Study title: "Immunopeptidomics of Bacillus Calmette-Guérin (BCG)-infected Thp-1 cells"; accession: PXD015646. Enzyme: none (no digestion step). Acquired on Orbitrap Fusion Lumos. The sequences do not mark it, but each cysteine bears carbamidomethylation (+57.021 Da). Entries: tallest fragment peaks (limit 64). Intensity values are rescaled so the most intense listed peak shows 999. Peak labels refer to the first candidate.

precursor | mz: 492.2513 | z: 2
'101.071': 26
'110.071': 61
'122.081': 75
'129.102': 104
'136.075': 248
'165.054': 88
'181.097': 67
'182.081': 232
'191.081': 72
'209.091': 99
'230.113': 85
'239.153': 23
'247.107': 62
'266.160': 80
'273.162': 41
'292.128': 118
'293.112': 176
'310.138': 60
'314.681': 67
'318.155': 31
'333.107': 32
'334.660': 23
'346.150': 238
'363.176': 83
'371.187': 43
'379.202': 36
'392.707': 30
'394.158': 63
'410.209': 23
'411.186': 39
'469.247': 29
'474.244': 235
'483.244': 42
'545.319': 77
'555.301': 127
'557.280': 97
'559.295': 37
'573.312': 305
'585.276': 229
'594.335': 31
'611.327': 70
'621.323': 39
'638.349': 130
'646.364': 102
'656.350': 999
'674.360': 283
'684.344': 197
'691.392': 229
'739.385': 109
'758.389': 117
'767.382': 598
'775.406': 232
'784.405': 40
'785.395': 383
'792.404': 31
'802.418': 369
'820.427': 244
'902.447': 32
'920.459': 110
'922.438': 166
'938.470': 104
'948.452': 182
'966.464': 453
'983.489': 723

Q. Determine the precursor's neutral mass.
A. By the relation M = (m/z − 1.00728) × 2, M is 982.488 Da.

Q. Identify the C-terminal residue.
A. Tyrosine (Y).

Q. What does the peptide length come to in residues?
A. Peptide length = 8 residues.

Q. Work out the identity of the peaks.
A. imm. Q (101.07), imm. H (110.07), imm. Y (136.08), a2 (181.10), y1 (182.08), b2-H2O (191.08), b2 (209.09), internal TQ (230.11), internal HK (266.16), y2-H2O (292.13), y2-NH3 (293.11), y2 (310.14), a3 (318.16), b3 (346.15), y6-H2O++ (379.20), b7-H2O++ (392.71), y3-NH3 (394.16), y3 (411.19), b4 (474.24), p-H2O++ (483.24), a5 (545.32), b5-H2O (555.30), b5 (573.31), y5-NH3 (621.32), y5 (638.35), a6 (646.36), b6-H2O (656.35), b6 (674.36), y6 (775.41), b7-H2O (784.41), b7-NH3 (785.40), b7 (802.42), p (983.49)

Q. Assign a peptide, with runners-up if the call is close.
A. (-17.03)-QPHKVTQY, 99%